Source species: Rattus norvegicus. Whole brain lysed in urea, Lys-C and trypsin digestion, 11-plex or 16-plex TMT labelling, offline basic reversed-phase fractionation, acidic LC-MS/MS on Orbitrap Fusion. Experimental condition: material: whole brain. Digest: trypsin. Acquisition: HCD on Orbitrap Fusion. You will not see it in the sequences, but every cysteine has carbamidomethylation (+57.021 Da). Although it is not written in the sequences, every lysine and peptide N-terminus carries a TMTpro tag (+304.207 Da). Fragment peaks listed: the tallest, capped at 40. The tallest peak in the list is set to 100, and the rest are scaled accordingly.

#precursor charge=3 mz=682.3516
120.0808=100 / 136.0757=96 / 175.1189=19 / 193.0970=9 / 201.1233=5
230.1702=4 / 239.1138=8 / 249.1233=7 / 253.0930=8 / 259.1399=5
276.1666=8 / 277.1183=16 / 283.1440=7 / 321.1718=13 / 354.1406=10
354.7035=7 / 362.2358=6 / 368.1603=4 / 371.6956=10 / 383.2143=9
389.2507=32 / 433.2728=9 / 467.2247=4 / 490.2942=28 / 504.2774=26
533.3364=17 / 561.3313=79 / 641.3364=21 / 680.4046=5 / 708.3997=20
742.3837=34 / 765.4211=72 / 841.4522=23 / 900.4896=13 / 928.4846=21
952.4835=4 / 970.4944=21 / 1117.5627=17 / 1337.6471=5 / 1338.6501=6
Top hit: GAGAFGYFEVTHDITR (very strong, 99%)
Monoisotopic mass: 2044.0339 Da
Mass error: -0.4 ppm
Explained intensity: 95%
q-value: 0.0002
Ion assignments: 120.0808 immonium F, 136.0757 immonium Y, 175.1189 y(1), 201.1233 int. VT, 239.1138 int. TH, 249.1233 int. FE-CO, 253.0930 int. HD, 259.1399 y(2)-NH3, 276.1666 y(2), 277.1183 int. FE, 321.1718 y(5)++, 354.1406 int. THD, 362.2358 b(1), 368.1603 int. FGY, 371.6956 y(6)++, 389.2507 y(3), 433.2728 b(2), 467.2247 int. EVTH, 490.2942 b(3), 504.2774 y(4), 533.3364 a(4), 561.3313 b(4), 641.3364 y(5), 680.4046 a(5), 708.3997 b(5), 742.3837 y(6), 765.4211 b(6), 841.4522 y(7), 900.4896 a(7), 928.4846 b(7), 952.4835 y(8)-H2O, 970.4944 y(8), 1117.5627 y(9), 1337.6471 y(11), 1338.6501 y(11) isotope